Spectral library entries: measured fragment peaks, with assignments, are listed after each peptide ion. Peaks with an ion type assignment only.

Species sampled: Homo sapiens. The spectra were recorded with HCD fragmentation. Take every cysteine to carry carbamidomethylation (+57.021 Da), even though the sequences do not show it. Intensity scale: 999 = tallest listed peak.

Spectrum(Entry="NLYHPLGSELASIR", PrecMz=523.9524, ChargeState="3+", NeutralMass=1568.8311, peaks=[(110.072,192,"Imm-H"),(136.076,58,"Imm-Y"),(157.134,36,"internal-LA-CO"),(175.119,156,"y1"),(183.149,55,"internal-PL-CO"),(185.128,32,"internal-LA"),(200.139,521,"a2"),(211.144,32,"internal-PL"),(228.134,95,"b2"),(235.119,42,"internal-HP"),(271.176,44,"y2-NH3"),(273.134,108,"internal-YH-CO"),(288.203,74,"y2"),(301.130,438,"internal-YH"),(358.208,39,"y3-NH3"),(375.235,468,"y3"),(391.197,35,"b3"),(414.213,68,"internal-LYH"),(428.263,48,"y4-H2O"),(446.273,999,"y4"),(484.239,62,"internal-PLGSE"),(521.799,94,"y10++"),(528.254,103,"b4"),(559.356,514,"y5"),(581.325,51,"y11-H2O++"),(590.332,55,"y11++"),(670.392,46,"y6-H2O"),(671.863,33,"y12++"),(688.400,104,"y6"),(728.404,46,"y13++"),(738.388,44,"b6"),(775.433,34,"y7"),(795.416,36,"b7"),(832.456,193,"y8"),(864.438,54,"b8-H2O"),(882.448,46,"b8"),(945.538,58,"y9"),(993.480,31,"b9-H2O"),(994.469,62,"b9-NH3"),(1011.488,173,"b9"),(1024.580,53,"y10-H2O"),(1042.590,770,"y10")])
Chance of being right: 99%

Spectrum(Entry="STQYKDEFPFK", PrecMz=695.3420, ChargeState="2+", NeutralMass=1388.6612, peaks=[(120.082,157,"Imm-F"),(129.103,424,"y1-H2O"),(130.087,230,"y1-NH3"),(136.076,77,"Imm-Y"),(147.114,297,"y1"),(161.093,114,"a2"),(171.077,250,"b2-H2O"),(189.088,103,"b2"),(212.103,57,"internal-TQ-H2O"),(217.135,289,"internal-FP-CO"),(230.115,39,"internal-TQ"),(244.131,69,"internal-KD"),(245.130,247,"internal-FP"),(276.172,86,"y2-H2O"),(292.167,105,"internal-YK"),(294.183,285,"y2"),(299.137,194,"b3-H2O"),(317.146,129,"b3"),(373.225,59,"y3-H2O"),(391.236,999,"y3"),(392.148,67,"internal-DEF"),(480.212,141,"b4"),(520.243,96,"internal-KDEF"),(538.307,465,"y4"),(592.295,150,"y9-H2O++"),(592.791,255,"y9-NH3++"),(649.338,101,"y5-H2O"),(667.350,304,"y5"),(723.333,132,"b6"),(764.365,77,"y6-H2O"),(765.349,68,"y6-NH3"),(782.377,421,"y6"),(852.383,135,"b7"),(910.472,398,"y7"),(999.448,213,"b8"),(1055.519,36,"y8-H2O"),(1073.535,506,"y8")])
Chance of being right: 99%